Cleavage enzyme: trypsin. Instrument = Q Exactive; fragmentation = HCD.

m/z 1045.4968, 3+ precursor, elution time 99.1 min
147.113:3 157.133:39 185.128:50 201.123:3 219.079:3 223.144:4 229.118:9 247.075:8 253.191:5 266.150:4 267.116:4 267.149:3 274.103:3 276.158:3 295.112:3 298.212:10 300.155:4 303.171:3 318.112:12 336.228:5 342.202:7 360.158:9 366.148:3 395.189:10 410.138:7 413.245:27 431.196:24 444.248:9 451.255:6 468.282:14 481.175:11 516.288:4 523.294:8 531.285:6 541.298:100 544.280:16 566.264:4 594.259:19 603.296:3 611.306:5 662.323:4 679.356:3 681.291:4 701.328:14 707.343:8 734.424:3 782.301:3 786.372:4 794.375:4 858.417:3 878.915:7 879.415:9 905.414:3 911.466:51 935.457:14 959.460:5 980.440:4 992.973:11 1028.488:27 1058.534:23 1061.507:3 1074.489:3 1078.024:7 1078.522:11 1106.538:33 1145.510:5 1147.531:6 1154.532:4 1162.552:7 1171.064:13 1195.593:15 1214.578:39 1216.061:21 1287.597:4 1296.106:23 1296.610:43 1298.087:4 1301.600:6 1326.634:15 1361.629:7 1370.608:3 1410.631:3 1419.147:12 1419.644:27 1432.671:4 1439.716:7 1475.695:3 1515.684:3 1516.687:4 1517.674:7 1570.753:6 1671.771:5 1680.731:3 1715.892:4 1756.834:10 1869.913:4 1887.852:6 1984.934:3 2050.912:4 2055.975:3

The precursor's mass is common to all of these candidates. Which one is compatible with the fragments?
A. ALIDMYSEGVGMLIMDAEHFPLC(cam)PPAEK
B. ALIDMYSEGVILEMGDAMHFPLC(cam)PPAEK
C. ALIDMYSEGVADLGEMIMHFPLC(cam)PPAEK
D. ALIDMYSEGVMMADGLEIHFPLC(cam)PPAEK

C, which is ALIDMYSEGVADLGEMIMHFPLC(cam)PPAEK.

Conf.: firm
Identified fragments: 147.113 is y1 | 157.133 is a2 | 185.128 is b2 | 201.123 is internal ID-CO | 219.079 is internal DM-CO | 229.118 is internal ID | 247.075 is internal DM | 266.150 is internal PPA | 267.116 is internal MY-CO | 274.103 is internal SEG | 276.158 is y2 | 295.112 is internal MY | 298.212 is b3 | 300.155 is internal ADL | 318.112 is internal GEM | 342.202 is internal LID | 360.158 is internal IDM | 410.138 is internal DMY | 413.245 is b4 | 431.196 is internal LGEM | 444.248 is y4 | 516.288 is a5 | 523.294 is y5-H2O | 541.298 is y5 | 544.280 is b5 | 701.328 is y6 | 707.343 is b6 | 794.375 is b7 | 878.915 is y15^2 | 879.415 is y15^2 M+1 | 905.414 is b8-H2O | 911.466 is y8 | 935.457 is y16^2 | 980.440 is b9 | 992.973 is y17^2 | 1028.488 is y18^2 | 1058.534 is y9 | 1061.507 is b10-H2O | 1078.024 is y19^2 | 1078.522 is y19^2 M+1 | 1106.538 is y20^2 | 1162.552 is y21-NH3^2 | 1171.064 is y21^2 | 1195.593 is y10 | 1214.578 is y22^2 | 1287.597 is y23-NH3^2 | 1296.106 is y23^2 | 1296.610 is y23^2 M+1 | 1326.634 is y11 | 1361.629 is y24^2 | 1410.631 is y25-NH3^2 | 1419.147 is y25^2 | 1419.644 is y25^2 M+1 | 1439.716 is y12 | 1475.695 is y26^2 | 1570.753 is y13 | 1756.834 is y15 | 1869.913 is y16 | 1984.934 is y17 | 2055.975 is y18